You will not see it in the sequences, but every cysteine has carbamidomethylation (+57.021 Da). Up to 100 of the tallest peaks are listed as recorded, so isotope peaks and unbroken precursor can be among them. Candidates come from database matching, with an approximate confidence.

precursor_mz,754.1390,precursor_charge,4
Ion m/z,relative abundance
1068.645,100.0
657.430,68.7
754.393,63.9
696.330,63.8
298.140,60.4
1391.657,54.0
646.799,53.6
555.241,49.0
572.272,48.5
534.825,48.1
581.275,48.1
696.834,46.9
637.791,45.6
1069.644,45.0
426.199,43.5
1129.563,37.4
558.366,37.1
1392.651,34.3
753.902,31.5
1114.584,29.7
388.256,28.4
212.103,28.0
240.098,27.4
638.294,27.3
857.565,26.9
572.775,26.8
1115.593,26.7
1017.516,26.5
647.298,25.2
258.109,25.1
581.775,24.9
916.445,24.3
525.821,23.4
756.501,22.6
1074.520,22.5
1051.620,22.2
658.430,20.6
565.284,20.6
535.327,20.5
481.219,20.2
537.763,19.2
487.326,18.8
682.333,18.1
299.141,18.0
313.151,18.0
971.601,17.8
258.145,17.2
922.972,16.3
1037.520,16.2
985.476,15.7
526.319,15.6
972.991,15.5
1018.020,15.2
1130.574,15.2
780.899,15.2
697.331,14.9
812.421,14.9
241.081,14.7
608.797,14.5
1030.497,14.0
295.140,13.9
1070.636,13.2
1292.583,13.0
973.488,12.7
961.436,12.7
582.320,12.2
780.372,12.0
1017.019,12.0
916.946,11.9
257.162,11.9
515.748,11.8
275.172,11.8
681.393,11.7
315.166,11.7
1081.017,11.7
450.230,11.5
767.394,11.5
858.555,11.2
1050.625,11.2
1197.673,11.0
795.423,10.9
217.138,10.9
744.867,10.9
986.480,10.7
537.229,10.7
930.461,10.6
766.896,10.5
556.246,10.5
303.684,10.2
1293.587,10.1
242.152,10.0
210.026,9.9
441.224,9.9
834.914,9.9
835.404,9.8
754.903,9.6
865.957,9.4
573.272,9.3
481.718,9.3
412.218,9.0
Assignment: FDPHQHQAISMVPAEQEPNTVVAVLQK - firm
Mods: none | Molecular formula: C133H209N37O41S | Calculated mass: 3012.5127 Da | Precursor error: +4.7 ppm | Intensity explained: 67% | Bonds covered: 16 of 26 | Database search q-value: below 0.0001 | Observed mass: 3012.527 Da
Annotation:
275.172: y2 +QK
388.256: y3 +L
487.326: y4 +V
558.366: y5 +A
657.430: y6 +V
756.501: y7 +V
971.601: y9 +NT
1068.645: y10 +P
534.825: y10++
1197.673: y11 +E
961.436: b8
481.219: b8++
1074.520: b9 +I
537.763: b9++
581.275: b10++ +S
1292.583: b11 +M
646.799: b11++
1391.657: b12 +V
696.330: b12++
744.867: b13++ +P
780.372: b14++ +A
257.162: y2-H2O
258.145: y2-NH3
1050.625: y10-H2O
1051.620: y10-NH3
525.821: y10-H2O++
572.272: b10-H2O++
637.791: b11-H2O++
212.103: internal PN
240.098: internal EQ-H2O
242.152: internal LQ
258.109: internal EQ
295.140: internal PNT-H2O
298.140: internal PAE
313.151: internal PNT
315.166: internal NTV
412.218: internal PNTV
426.199: internal PAEQ
555.241: internal PAEQE
299.141: internal PAE iso1
481.718: b8++ iso1
526.319: y10-H2O++ iso1
535.327: y10++ iso1
556.246: internal PAEQE iso1
572.775: b10-H2O++ iso1
573.272: b10-H2O++ iso2
581.775: b10++ iso1
638.294: b11-H2O++ iso1
647.298: b11++ iso1
658.430: y6 iso1
696.834: b12++ iso1
697.331: b12++ iso2
1069.644: y10 iso1
1293.587: b11 iso1
1392.651: b12 iso1

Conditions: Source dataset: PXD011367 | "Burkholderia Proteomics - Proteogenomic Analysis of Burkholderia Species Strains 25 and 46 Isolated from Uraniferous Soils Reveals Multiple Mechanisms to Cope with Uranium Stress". Organism of origin: Burkholderia sp. H5.7(2011). Cell pellets lysed in SDS buffer with freeze-thaw and bead beating; SDS-PAGE lanes cut into four sections, in-gel trypsin digestion; nanoLC C18 60 min gradient, Q Exactive HF data-dependent MS/MS; three technical replicates. Experimental condition: strain: SRS-46; genome: SAMN08567954; material: cells; treatment: uranyl nitrate; dose: 1000 µM uranium; time: 1 day; medium: 4 M medium with 0.04% yeast extract. Digest: trypsin.